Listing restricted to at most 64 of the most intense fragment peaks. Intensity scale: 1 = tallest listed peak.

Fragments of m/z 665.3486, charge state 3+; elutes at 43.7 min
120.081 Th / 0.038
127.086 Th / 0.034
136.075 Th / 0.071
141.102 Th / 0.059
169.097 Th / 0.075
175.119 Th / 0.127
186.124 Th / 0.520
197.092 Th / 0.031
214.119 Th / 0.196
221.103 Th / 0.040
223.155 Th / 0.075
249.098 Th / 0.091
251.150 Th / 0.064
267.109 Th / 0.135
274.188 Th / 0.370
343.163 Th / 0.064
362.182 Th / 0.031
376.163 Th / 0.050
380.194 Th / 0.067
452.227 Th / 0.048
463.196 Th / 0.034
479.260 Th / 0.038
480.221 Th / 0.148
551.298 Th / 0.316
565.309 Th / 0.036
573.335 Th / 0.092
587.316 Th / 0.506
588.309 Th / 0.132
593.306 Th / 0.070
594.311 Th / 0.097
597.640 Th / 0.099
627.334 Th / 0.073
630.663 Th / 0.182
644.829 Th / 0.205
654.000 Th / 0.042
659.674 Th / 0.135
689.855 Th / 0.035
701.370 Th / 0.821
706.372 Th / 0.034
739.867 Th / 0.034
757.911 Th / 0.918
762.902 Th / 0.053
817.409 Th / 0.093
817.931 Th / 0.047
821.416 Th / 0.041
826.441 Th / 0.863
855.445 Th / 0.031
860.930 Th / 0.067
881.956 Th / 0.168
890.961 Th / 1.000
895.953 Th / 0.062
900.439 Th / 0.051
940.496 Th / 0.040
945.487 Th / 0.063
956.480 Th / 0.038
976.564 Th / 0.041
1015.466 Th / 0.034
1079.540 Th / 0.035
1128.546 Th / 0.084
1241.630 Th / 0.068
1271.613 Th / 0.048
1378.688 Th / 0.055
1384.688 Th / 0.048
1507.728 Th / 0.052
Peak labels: 175.12: y1; 186.12: a2; 197.09: b2-NH3; 214.12: b2; 223.16: internal HI-CO; 249.10: internal EH-H2O; 251.15: internal HI; 267.11: internal EH; 274.19: y2; 343.16: b3; 362.18: internal EHI-H2O; 380.19: internal EHI; 452.23: a4; 463.20: b4-NH3; 479.26: internal VEHI; 480.22: b4; 551.30: y14^3+; 565.31: a5; 573.34: y5; 587.32: y10^2+; 593.31: b5; 594.31: y15^3+; 627.33: y16^3+; 644.83: y11^2+; 659.67: p-NH3^3+; 701.37: y12^2+; 739.87: b13^2+; 757.91: y13^2+; 817.41: y7; 817.93: y14-NH3^2+; 821.42: b7; 826.44: y14^2+; 860.93: b15^2+; 881.96: y15-H2O^2+; 890.96: y15^2+; 940.50: y16^2+; 956.48: y8-NH3; 1271.61: y11-NH3
Possible sequences:
#1 NVEHIIDSLRDEGIEVR	firm, 99%
Molecular formula: C84H140N26O30; Monoisotopic mass: 1993.0229 Da; Precursor mass error: +0.6 ppm; Matched intensity: 83%; Bond coverage: 12 of 16; Protein match: NAD kinase 2, mitochondrial (Nadk2, Q8C5H8); Protein positions: 109-125; Protein's organism: Mus musculus; Measured neutral mass: 1993.024 Da

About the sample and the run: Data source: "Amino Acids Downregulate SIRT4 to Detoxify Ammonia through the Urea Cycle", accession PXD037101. The sample analysed here came from Mus musculus. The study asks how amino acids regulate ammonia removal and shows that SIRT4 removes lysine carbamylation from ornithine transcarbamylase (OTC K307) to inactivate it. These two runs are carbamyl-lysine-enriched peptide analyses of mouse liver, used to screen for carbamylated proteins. The sample: material: liver; extract: carbamyl-lysine peptide immunoenrichment. Digestion enzyme: trypsin. Recorded with HCD fragmentation (instrument: Orbitrap Fusion Lumos).